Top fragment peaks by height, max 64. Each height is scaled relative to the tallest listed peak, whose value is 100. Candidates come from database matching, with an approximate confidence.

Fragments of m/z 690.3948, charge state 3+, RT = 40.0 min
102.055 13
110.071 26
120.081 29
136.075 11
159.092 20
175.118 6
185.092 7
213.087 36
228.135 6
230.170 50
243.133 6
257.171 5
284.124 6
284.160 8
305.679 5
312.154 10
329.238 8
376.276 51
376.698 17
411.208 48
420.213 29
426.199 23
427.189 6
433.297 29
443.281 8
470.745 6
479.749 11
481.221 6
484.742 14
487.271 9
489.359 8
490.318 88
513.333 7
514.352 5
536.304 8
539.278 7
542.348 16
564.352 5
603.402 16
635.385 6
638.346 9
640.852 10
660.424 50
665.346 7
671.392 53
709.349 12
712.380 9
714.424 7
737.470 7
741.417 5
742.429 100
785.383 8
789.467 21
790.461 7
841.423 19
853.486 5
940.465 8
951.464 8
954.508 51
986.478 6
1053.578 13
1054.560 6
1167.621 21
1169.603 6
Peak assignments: y1 376.276 | y2 433.297 | y3 490.318 | y4 603.402 | y5 660.424 | y6 789.467 | b1 329.238 | b2 443.281 | b3 542.348 | b4 671.392 | b5 742.429 | b7 954.508 | b8 1053.578 | b9 1167.621 | a3 514.352 | internal-PD-CO 185.092 | internal-PD 213.087 | internal-NL 228.135 | internal-LE 243.133 | internal-APD 284.124 | internal-PDV 312.154 | internal-PDVN 426.199 | internal-PDVNL 539.278 | Imm-E 102.055 | whole tag 230.170
Best match: [+229.1629]-VNVEAPDVNLEGLGGK[+229.1629]
Match confidence: 99%
Modifications: a TMT 6/10/11-plex tag on the N-terminus and a TMT 6/10/11-plex tag on K16
Elemental formula: C85[13C]8H155N21[15N]2O29
Precursor mass error: +2.7 ppm
Bonds covered: 14 of 15
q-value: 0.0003
Protein: Neuroblast differentiation-associated protein AHNAK (AHNAK, Q09666)
Location: 664-679
Residues whose order the peaks leave open: P6-D7

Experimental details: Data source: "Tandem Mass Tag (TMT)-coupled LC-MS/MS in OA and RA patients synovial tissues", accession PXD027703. Sampled organism(s): Homo sapiens. Sample conditions: run type: fraction series; material: synovial tissue; mixed groups: rheumatoid arthritis pools and osteoarthritis pools; extract: high pH reversed-phase peptide fraction. The peptides come from proteins digested with trypsin. These are HCD spectra acquired on Q Exactive.